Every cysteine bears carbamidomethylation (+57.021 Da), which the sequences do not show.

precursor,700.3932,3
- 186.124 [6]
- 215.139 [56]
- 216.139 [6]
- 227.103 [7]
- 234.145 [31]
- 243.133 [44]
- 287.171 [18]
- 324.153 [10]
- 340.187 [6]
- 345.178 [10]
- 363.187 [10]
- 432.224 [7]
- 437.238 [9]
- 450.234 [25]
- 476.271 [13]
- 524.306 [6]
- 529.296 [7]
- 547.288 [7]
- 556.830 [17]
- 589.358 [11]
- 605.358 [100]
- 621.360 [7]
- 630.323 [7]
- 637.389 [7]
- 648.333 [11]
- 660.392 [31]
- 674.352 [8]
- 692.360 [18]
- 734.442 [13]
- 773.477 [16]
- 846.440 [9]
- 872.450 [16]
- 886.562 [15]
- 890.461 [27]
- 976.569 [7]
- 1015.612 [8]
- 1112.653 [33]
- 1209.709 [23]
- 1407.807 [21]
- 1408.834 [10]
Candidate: LETGKYPTPPELLAIIESK
Assignment confidence: 0.99
Modified residues: none; Calculated mass: 2098.1562 Da; Protein match: Rdx family protein (QR46_1537, A0A132NXR3); Position in protein: 137-155; Observed mass: 2098.158 Da
Assignments: int GK = 186.124, a2 = 215.139, int PE = 227.103, y2 = 234.145, b2 = 243.133, int TGK = 287.171, int PPE = 324.153, int PEL = 340.187, y3-H2O = 345.178, y3 = 363.187, int PPEL = 437.238, int TGKY = 450.234, y4 = 476.271, int PELLA = 524.306, b5 = 529.296, y10²⁺ = 556.830, y5 = 589.358, y11²⁺ = 605.358, int PPELLA = 621.360, int PELLAI = 637.389, y6 = 660.392, b6-H2O = 674.352, b6 = 692.360, y7 = 773.477, b8-H2O = 872.450, y8 = 886.562, b8 = 890.461, y9 = 1015.612, y10 = 1112.653, y11 = 1209.709, y13 = 1407.807

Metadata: The biological material was derived from Giardia duodenalis assemblage B. The study tests how stable transfection with a plasmid expressing a foreign gene (E. coli glucuronidase A, GusA, with a puromycin resistance marker) changes the whole proteome of Giardia lamblia WBC6 trophozoites. Untransfected and GusA-transfected trophozoites were compared by label-free shotgun proteomics with three biological replicates each and three repeat injections. Sample details: strain: WBC6; material: trophozoites; genotype: wild type (untransfected); medium: modified TYI-S-33. Proteins were subjected to digestion with trypsin. Peptides were fragmented with HCD and the spectra were recorded on Q Exactive HF.